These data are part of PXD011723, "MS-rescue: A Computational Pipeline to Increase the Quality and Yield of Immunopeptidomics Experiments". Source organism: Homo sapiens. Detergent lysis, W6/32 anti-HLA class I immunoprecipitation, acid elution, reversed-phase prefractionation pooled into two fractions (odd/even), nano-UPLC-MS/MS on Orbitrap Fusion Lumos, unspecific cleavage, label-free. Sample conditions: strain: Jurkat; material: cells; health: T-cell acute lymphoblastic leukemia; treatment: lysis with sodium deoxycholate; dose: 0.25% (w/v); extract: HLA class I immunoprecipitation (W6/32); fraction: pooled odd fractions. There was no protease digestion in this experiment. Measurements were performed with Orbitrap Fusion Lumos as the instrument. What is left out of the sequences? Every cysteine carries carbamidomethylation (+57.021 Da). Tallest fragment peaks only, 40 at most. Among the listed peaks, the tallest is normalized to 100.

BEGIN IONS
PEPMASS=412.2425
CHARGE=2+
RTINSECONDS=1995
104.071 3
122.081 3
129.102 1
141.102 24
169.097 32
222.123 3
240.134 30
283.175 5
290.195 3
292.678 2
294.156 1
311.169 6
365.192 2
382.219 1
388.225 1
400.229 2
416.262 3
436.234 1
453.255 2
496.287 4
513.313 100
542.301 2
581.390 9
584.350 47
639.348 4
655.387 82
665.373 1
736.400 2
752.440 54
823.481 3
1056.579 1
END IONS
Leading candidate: APAAPGARL (prob. 55%) / APAAPGRAL (prob. 40%)
Different peptides fit this precursor.
Peak annotations for the first candidate: y4 416.262, y5 513.313, y6 584.350, y6++ 292.678, y7 655.387, y8 752.440, b2 169.097, b3 240.134, b4 311.169, y5-NH3 496.287, b3-H2O 222.123, a2 141.102, a4 283.175, parent 823.481, internal PGAR 382.219